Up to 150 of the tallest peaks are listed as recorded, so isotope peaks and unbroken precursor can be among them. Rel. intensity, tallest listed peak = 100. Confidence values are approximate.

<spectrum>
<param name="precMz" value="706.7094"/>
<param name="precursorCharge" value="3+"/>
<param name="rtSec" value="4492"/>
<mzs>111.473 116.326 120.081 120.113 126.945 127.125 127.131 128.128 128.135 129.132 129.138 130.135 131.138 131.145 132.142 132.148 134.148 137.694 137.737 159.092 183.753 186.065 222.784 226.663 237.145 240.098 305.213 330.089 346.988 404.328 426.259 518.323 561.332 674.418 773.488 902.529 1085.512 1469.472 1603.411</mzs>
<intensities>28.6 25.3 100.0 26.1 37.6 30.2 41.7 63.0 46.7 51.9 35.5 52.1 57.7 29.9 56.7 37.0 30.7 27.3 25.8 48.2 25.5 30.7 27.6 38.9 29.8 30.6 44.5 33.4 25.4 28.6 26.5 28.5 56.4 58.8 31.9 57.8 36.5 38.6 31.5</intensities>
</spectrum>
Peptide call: (+304.21)-QQLVELVAEQADLEQT
Reliability: 70%
Measured neutral mass: 2117.106 Da
Ions assigned:
m/z 128.128: tag reporter
m/z 674.418: b3
m/z 902.529: b5
m/z 131.138: tag reporter
m/z 132.142: tag reporter
m/z 561.332: b2
m/z 130.135: tag reporter
m/z 129.132: tag reporter
m/z 128.135: tag reporter
m/z 305.213: tag ion
m/z 127.131: tag reporter
m/z 132.148: tag reporter
m/z 1085.512: y10-H2O
m/z 129.138: tag reporter
m/z 773.488: b4
m/z 134.148: tag reporter
m/z 127.125: tag reporter
m/z 131.145: tag reporter

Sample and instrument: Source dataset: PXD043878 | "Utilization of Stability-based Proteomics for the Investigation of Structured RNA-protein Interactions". Material from Homo sapiens was analysed. Sample conditions: strain: LNCaP; material: nuclear lysate. The protease used was trypsin. Tandem mass spectra were obtained on Orbitrap Exploris 480 by means of HCD fragmentation.